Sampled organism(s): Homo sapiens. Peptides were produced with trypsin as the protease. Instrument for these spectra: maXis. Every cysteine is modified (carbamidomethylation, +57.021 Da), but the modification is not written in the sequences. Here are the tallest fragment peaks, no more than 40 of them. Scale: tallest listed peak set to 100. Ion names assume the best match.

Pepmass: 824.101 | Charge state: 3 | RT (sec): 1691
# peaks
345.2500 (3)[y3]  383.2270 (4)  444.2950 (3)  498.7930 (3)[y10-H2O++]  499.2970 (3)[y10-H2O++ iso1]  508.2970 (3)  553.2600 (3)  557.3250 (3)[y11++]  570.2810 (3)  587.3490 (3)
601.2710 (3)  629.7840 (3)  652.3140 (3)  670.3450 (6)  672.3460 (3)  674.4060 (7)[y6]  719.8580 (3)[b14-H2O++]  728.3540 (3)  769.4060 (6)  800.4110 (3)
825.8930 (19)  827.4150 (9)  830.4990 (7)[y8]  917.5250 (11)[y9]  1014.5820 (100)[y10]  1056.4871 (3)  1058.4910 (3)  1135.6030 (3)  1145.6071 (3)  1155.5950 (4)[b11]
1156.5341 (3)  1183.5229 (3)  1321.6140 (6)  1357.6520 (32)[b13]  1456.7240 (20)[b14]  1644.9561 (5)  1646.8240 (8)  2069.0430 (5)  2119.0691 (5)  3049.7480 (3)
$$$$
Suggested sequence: RVTTVASHTSDSDVPSGVTEVVVK
Conf.: 90%
Elemental formula: C104H176N30O39; Matched intensity: 61%; Bonds covered: 7 of 23; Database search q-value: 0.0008; Protein's organism: Homo sapiens; Neutral mass: 2469.281 Da; Peptide ends: one end was not made by the enzyme; Order not shown by the fragments: R1-D11, S12-D13, G17-V18, T19-V21, V22-K24